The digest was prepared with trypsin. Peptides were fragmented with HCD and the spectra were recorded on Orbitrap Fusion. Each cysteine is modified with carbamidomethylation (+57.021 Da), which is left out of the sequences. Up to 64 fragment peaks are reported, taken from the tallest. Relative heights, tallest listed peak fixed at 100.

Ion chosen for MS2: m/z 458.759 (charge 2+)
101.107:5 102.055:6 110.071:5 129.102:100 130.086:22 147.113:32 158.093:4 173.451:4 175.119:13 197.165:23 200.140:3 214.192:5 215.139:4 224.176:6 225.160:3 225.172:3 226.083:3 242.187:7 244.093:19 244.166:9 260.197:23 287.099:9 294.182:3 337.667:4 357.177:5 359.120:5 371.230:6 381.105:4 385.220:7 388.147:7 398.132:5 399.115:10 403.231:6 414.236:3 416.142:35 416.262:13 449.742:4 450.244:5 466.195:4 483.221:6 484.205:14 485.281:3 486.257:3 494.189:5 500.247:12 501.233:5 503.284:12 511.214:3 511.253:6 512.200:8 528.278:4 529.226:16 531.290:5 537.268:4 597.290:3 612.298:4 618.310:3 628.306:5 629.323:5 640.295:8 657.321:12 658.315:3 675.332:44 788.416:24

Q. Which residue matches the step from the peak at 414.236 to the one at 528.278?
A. It works out to 114.042, which fits asparagine (N) (residue mass 114.043).

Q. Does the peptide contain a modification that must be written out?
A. The answer is no.

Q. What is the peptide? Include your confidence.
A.
- KIGDNEIK (confidence 0.99)

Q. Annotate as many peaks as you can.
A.
ion	m/z
y1-H2O	129.102
y6	675.332
int GDNE	416.142
y1	147.113
y7	788.416
y2	260.197
y1-NH3	130.086
b6	657.321
y4	503.284
int GDN	287.099
b6-NH3	640.295
b2	242.187
b5-NH3	511.253
b2-H2O	224.176
y3-H2O	371.230
Imm-E	102.055
a1	101.107
parent-NH3++	450.244
a2	214.192
int NEI	357.177
int DNE	359.120
a6	629.323
b5	528.278
b2-NH3	225.160
y4-NH3	486.257
b4	414.236
y5	618.310

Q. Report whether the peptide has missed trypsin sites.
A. 1 missed: after K1.

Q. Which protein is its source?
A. Pyrrolidone-carboxylate peptidase (pcp, D5RFM0), residues 30 to 37.

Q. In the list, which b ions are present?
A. b2, b4, b5 and b6.

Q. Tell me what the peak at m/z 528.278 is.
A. That peak, m/z 528.278, is b5: the first 5 residues (KIGDN), charge 1+.